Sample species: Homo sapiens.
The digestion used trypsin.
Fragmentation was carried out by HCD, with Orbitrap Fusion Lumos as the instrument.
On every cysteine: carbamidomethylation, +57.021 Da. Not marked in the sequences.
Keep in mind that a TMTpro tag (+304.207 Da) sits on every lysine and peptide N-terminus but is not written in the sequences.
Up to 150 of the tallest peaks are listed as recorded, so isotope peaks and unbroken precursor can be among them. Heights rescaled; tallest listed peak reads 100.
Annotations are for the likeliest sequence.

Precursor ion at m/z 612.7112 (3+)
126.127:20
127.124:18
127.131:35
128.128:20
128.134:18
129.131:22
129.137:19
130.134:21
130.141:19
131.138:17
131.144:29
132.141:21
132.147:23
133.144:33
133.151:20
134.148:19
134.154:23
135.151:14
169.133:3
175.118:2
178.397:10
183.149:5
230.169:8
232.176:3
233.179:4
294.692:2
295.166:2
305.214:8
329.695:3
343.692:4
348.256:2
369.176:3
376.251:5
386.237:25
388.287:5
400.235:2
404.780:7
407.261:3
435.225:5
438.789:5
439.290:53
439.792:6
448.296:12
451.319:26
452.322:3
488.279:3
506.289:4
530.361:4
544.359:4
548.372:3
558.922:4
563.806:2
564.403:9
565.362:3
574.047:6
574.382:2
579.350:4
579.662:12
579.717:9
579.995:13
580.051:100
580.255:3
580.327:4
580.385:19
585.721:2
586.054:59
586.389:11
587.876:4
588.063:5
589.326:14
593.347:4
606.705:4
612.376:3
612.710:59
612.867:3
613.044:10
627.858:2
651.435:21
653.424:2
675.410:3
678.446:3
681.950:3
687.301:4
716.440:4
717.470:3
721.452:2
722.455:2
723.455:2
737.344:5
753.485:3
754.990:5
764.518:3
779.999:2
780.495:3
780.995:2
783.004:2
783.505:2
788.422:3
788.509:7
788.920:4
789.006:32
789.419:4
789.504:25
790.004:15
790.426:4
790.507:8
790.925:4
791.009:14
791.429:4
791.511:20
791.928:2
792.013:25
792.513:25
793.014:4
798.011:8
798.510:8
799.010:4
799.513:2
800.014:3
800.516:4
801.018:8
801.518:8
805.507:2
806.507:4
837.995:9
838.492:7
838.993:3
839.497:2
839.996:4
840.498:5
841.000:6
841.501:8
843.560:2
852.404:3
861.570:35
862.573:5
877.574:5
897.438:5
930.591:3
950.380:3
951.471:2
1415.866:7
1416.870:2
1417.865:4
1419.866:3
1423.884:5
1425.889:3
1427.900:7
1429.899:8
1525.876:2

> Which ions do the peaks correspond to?
| m/z | ion |
|---|---|
| 451.319 | y1 |
| 564.403 | y2 |
| 651.435 | y3 |
| 764.518 | y4 |
| 861.570 | y5 |
| 376.251 | b1 |
| 404.780 | b2^2 |
| 488.279 | b3^2 |
| 593.347 | b5^2 |
| 843.560 | y5-H2O |
| 930.591 | y6-H3PO4 |
| 681.950 | y7-H3PO4^2 |
| 877.574 | b3-H3PO4 |
| 439.290 | b3-H3PO4^2 |
| 544.359 | b5-H3PO4^2 |
| 587.876 | b6-H3PO4^2 |
| 627.858 | b6-H2O^2 |
| 348.256 | a1 |
| 580.051 | precursor-H3PO4^3 |
| 606.705 | precursor-H2O^3 |
| 612.710 | precursor^3 |
| 305.214 | cleaved tag |
| 126.127 | reporter |
| 127.124 | reporter |
| 127.131 | reporter |
| 128.128 | reporter |
| 128.134 | reporter |
| 129.131 | reporter |
| 129.137 | reporter |
| 130.134 | reporter |
| 130.141 | reporter |
| 131.138 | reporter |
| 131.144 | reporter |
| 132.141 | reporter |
| 132.147 | reporter |
| 133.144 | reporter |
| 133.151 | reporter |
| 134.148 | reporter |
| 134.154 | reporter |
| 135.151 | reporter |
| 439.792 | b3-H3PO4^2 iso1 |
| 452.322 | y1 iso1 |
| 580.385 | precursor-H3PO4^3 iso1 |
| 613.044 | precursor^3 iso1 |
| 862.573 | y5 iso1 |

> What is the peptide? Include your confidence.
AKS[Phospho]PISLK (confident)